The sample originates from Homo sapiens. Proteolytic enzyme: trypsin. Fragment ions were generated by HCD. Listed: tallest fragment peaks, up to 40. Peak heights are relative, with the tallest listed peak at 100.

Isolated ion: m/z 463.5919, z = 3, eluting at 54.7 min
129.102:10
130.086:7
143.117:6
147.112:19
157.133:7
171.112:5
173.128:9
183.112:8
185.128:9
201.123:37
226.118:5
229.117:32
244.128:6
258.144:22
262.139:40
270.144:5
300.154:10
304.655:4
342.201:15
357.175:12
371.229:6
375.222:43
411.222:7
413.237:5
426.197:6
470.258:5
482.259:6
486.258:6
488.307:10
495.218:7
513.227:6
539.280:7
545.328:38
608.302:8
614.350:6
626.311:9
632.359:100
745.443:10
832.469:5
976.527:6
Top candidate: IDLAGSSLSGILDK 0.99
Modifications: none; Calculated mass: 1387.7559 Da; Intensity explained: 86%; Protein's organism: Homo sapiens; Observed mass: 1387.754 Da; Order not fixed by the main ion series: I1-D2
Peak identities: y_1 147.11, y_2 262.14, y_3 375.22, y_4 488.31, y_5 545.33, y_6 632.36, y_7 745.44, y_8 832.47, y_10 976.53, b_2 229.12, b_3 342.20, b_4 413.24, b_5 470.26, y_1-H2O 129.10, y_1-NH3 130.09, y_2-H2O 244.13, y_6-H2O 614.35, b_6-H2O 539.28, b_7-H2O 626.31, a_2 201.12, internal GI-CO 143.12, internal LA-CO 157.13, internal GI 171.11, internal LA 185.13, internal LSG 258.14, internal DLA 300.15, internal DLAG 357.18, internal LSGI 371.23